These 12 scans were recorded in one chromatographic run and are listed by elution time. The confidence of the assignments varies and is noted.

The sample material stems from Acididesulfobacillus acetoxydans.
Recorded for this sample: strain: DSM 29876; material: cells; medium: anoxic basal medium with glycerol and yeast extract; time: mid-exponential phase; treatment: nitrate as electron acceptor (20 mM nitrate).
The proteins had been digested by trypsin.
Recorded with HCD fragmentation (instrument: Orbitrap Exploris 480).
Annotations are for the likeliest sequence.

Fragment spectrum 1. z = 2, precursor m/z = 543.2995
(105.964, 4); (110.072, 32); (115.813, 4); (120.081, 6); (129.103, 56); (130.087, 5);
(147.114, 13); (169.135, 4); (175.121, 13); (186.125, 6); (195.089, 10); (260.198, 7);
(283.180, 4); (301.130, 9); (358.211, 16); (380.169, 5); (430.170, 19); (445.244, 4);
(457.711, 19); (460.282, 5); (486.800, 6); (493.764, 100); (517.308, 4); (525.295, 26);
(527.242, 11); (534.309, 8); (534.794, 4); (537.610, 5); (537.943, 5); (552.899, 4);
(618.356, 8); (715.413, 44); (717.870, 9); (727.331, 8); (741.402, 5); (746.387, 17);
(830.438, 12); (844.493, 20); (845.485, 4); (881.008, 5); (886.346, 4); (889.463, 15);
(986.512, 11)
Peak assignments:
147.114 → y(1) +K
260.198 → y(2) +L
460.282 → y(4) +AE
889.463 → y(8)
445.244 → y(8)^2
986.512 → y(9) +P
493.764 → y(9)^2
129.103 → y(1)-18
130.087 → y(1)-17
169.135 → a(2)
283.180 → int. PGK
Leading candidate: VPGKEDAELK
Confidence in the match: 0.85
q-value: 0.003
Likely co-fragmented peptide: HGGGAFSGKDPTKVDR, charge 3, m/z 543.61; its peaks: y(1) 175.121, b(2) 195.089, b(5) 380.169, b(6) 527.242, y(5) 618.356, y(6) 715.413, y(7) 830.438

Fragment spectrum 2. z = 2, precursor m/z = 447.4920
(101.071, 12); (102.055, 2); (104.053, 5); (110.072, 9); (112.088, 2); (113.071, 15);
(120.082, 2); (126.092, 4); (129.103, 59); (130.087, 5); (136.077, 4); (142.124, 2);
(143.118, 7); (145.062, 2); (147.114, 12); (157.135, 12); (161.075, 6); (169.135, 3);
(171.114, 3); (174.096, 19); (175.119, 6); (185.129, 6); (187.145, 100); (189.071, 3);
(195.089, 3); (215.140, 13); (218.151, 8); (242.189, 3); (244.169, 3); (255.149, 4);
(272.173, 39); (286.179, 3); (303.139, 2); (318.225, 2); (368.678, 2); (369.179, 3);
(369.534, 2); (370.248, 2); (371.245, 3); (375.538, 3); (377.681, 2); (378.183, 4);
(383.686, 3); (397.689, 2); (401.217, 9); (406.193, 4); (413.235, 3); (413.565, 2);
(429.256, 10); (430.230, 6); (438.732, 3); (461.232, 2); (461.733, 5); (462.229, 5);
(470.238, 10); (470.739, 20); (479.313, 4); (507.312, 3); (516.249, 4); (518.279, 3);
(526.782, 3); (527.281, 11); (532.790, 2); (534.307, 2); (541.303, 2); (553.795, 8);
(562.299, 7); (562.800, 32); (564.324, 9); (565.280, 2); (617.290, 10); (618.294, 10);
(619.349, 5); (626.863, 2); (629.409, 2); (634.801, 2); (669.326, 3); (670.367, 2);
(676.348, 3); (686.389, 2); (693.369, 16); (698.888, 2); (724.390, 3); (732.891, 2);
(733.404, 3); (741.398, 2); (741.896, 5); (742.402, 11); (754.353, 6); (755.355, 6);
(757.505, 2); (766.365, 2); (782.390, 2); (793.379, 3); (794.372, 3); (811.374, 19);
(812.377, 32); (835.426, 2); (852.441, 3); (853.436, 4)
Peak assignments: none made
Leading candidate: no confident match

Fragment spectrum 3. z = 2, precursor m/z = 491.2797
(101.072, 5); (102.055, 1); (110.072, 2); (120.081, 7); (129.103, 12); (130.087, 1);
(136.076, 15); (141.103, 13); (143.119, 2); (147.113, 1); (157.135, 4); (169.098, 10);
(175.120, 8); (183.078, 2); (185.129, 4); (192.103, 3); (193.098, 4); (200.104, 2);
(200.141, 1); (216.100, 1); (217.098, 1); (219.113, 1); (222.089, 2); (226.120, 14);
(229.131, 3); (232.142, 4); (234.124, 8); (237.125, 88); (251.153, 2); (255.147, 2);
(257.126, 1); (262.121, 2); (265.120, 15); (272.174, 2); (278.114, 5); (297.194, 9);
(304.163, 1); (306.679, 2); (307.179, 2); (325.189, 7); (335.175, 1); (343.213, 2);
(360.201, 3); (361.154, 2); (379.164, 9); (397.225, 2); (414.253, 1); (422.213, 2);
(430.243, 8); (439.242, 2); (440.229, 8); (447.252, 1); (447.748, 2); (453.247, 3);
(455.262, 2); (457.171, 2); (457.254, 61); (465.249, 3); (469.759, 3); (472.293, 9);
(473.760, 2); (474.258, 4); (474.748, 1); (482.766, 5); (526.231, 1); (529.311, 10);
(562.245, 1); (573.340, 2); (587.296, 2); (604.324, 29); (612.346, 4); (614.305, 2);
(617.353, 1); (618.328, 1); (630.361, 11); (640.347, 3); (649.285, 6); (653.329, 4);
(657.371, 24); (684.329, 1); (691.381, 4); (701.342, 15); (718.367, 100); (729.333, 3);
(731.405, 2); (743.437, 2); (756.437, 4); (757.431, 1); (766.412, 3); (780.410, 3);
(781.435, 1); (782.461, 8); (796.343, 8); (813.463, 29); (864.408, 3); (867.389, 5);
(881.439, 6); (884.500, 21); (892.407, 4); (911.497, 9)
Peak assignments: none made
Leading candidate: none found
A peptide near this m/z would explain some peaks: TYNFPQGR, charge 2, m/z 491.74; its peaks: y(1) 175.120, y(2) 232.142, b(2) 265.120, y(3) 360.201, b(3) 379.164, y(4) 457.254, b(4) 526.231, y(5) 604.324, y(6) 718.367

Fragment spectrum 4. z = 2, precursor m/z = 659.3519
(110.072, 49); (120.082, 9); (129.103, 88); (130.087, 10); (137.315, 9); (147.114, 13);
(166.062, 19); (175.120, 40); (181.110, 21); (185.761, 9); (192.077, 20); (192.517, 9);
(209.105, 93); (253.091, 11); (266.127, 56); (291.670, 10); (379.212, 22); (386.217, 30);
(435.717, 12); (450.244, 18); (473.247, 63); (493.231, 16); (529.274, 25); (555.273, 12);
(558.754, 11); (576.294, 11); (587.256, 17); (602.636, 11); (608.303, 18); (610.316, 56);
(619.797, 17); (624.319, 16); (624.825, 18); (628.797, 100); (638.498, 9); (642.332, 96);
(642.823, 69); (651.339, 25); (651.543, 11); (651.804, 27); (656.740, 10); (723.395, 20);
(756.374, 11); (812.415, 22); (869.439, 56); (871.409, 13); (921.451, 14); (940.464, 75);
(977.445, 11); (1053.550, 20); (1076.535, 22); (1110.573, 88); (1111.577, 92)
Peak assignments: none made
Leading candidate: unassigned
A peptide near this m/z would explain some peaks: AHGIAGPWPAGER, charge 2, m/z 659.84; its peaks: y(1) 175.120, b(2) 209.105, b(3) 266.127, b(4) 379.212, b(5) 450.244, y(5) 529.274, y(9) 940.464, y(10) 1053.550, y(11) 1110.573

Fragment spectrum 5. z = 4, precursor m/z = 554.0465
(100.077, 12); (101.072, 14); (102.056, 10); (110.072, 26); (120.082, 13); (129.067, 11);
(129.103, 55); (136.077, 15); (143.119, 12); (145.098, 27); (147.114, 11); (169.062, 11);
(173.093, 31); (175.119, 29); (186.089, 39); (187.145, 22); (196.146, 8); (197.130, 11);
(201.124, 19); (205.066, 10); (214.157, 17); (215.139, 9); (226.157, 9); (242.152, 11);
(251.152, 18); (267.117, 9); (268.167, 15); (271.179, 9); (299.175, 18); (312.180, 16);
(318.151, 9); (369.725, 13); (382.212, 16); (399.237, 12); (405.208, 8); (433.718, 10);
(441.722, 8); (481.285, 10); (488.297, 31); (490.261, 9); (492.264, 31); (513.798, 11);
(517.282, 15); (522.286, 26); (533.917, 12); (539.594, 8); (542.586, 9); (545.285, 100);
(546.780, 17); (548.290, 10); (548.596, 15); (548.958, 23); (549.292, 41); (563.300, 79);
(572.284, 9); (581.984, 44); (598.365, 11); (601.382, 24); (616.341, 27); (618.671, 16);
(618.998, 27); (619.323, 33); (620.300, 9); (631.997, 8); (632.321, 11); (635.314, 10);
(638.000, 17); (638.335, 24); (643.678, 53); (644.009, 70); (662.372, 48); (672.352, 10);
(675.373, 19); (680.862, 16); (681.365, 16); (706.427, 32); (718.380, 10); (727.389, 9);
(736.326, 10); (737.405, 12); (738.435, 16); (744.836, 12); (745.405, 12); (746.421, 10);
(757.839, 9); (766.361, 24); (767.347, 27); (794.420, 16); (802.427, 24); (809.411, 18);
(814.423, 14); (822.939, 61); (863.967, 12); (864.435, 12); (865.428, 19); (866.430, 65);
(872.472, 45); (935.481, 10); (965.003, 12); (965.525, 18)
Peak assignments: none made
Leading candidate: no reliable match

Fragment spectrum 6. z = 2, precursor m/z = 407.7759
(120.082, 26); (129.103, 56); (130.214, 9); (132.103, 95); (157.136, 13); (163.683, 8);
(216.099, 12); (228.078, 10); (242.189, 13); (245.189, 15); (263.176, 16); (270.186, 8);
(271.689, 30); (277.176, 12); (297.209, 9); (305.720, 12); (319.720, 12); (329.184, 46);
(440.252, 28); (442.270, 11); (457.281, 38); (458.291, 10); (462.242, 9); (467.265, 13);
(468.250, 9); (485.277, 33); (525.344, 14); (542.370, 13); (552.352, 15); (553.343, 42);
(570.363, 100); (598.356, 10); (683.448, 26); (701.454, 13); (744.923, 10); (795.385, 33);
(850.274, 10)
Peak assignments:
132.103 → y(1) +I
245.189 → y(2) +L
701.454 → y(6)
242.189 → b(2) +LK
457.281 → b(4) +TN
570.363 → b(5) +L
683.448 → b(6) +L
440.252 → b(4)-17
552.352 → b(5)-18
553.343 → b(5)-17
277.176 → b(5)-17^2
542.370 → a(5)
216.099 → int. TN
329.184 → int. TNL
442.270 → int. TNLL
Leading candidate: LKTNLLI
Confidence in the match: 0.75

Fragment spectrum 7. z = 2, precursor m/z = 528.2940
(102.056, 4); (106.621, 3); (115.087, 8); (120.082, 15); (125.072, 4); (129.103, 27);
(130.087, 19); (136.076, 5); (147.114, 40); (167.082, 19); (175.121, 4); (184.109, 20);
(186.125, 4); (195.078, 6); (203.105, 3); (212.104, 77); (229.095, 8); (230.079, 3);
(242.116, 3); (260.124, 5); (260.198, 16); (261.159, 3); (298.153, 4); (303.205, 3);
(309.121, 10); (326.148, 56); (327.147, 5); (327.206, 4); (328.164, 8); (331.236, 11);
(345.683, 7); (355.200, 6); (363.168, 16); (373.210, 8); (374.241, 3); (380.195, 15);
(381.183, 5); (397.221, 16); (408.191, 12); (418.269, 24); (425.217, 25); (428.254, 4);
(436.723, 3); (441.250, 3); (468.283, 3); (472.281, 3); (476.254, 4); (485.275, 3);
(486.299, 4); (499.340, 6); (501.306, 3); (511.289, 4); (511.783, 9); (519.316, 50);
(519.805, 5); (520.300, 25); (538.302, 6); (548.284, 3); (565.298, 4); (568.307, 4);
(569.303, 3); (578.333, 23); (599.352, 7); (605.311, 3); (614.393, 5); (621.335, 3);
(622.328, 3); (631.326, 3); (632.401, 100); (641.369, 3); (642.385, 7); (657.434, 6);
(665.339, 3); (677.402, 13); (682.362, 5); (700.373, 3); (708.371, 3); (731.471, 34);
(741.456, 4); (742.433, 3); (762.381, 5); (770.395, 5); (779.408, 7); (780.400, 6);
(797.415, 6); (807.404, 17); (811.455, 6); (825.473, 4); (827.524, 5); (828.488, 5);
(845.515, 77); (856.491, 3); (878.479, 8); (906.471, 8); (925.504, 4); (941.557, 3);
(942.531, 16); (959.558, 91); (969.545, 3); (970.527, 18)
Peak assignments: none made
Leading candidate: unknown
A peptide near this m/z would explain some peaks: DRLYTTGVVGFAGVK, charge 3, m/z 528.29; its peaks: y(1) 147.114, y(3) 303.205, y(4) 374.241, b(4) 548.284, y(6) 578.333, y(7) 677.402, b(7) 807.404, b(8) 906.471

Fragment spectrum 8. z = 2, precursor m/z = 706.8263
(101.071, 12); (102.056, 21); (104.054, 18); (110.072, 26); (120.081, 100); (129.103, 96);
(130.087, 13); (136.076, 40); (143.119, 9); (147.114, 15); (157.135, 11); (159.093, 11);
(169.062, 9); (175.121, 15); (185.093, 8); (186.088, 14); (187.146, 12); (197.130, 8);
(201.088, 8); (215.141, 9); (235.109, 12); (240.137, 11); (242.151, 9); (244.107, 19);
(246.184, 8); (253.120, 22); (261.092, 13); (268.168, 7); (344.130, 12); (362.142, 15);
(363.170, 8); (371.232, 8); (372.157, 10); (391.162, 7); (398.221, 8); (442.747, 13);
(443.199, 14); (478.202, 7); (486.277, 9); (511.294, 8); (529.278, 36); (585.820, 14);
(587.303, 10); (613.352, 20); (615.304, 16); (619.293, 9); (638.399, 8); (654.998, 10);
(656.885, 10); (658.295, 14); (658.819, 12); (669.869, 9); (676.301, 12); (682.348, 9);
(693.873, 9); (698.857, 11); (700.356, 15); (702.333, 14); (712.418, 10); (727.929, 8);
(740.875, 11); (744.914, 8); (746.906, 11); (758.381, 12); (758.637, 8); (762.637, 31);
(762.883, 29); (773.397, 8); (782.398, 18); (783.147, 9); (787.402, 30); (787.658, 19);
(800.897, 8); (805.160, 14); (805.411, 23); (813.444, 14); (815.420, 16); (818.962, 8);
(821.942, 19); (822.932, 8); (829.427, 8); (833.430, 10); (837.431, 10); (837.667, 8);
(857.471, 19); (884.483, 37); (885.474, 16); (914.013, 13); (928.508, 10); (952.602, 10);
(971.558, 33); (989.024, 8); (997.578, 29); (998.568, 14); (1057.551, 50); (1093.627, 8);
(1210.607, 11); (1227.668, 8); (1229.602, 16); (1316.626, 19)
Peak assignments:
253.120 → y(2) +FS
261.092 → b(2) +ME
362.142 → b(3) +T
676.301 → b(7)
235.109 → y(2)-18
478.202 → y(5)-18
344.130 → b(3)-18
443.199 → b(4)-18
658.295 → b(7)-18
101.071 → Imm-Q
102.056 → Imm-E
104.054 → Imm-M
120.081 → Imm-F
Leading candidate: METVSGALQAGDFS
Confidence in the match: 0.60

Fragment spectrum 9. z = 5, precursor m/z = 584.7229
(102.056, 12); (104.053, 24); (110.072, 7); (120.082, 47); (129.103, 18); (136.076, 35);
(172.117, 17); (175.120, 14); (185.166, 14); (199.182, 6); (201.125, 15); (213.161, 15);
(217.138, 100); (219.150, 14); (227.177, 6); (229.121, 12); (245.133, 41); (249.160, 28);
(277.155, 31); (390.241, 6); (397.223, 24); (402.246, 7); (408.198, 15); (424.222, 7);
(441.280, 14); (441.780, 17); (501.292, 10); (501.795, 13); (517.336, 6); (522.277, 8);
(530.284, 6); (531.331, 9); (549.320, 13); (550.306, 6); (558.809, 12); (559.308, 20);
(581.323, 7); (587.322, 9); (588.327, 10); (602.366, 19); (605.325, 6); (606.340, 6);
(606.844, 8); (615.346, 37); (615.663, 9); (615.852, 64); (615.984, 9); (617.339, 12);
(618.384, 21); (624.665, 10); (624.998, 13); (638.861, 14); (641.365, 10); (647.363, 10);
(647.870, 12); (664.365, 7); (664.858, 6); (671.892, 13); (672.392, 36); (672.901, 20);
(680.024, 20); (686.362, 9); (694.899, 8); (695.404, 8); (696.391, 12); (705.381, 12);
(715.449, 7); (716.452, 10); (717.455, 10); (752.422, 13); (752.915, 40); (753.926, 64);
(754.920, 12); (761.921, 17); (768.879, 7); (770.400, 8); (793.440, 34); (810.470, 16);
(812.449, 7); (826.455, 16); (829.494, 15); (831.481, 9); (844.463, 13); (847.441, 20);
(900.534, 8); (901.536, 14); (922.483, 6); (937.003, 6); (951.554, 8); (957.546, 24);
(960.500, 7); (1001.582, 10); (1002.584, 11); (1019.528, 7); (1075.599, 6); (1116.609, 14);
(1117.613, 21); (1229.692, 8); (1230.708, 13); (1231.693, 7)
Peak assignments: none made
Leading candidate: unassigned
A peptide near this m/z would explain some peaks: MLYLLDTANLADIKR, charge 3, m/z 583.99; its peaks: y(1) 175.120, b(2) 245.133, b(3) 408.198, y(5) 602.366, y(6) 715.449, y(7) 829.494, y(11) 1229.692

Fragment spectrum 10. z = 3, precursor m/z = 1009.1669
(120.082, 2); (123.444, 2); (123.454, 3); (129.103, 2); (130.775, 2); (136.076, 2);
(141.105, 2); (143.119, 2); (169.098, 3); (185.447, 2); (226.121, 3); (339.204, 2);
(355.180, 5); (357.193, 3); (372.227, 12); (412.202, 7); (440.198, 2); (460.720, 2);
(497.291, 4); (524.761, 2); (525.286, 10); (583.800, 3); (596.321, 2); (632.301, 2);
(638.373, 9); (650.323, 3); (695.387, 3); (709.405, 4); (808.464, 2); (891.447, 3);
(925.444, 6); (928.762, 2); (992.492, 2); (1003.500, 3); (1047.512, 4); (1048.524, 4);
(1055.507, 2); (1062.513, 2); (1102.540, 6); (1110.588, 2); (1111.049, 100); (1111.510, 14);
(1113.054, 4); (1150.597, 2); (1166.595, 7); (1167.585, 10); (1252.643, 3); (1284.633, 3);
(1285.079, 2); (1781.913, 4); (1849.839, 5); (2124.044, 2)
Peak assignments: none made
Leading candidate: none found

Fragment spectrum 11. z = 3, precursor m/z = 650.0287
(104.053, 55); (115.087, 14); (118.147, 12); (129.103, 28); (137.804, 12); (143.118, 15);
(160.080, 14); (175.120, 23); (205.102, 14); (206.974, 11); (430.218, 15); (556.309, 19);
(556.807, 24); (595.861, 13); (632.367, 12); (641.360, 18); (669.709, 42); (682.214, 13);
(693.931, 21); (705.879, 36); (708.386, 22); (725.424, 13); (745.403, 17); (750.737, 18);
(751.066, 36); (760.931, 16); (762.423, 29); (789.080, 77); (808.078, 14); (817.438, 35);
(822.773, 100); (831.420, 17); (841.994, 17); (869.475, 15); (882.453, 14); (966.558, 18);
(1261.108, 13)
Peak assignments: none made
Leading candidate: not identified

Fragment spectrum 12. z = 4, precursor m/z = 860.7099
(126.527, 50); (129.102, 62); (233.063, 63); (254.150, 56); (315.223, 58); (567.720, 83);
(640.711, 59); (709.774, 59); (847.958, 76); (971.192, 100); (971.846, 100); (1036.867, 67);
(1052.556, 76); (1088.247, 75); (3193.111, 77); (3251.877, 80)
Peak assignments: none made
Leading candidate: no reliable match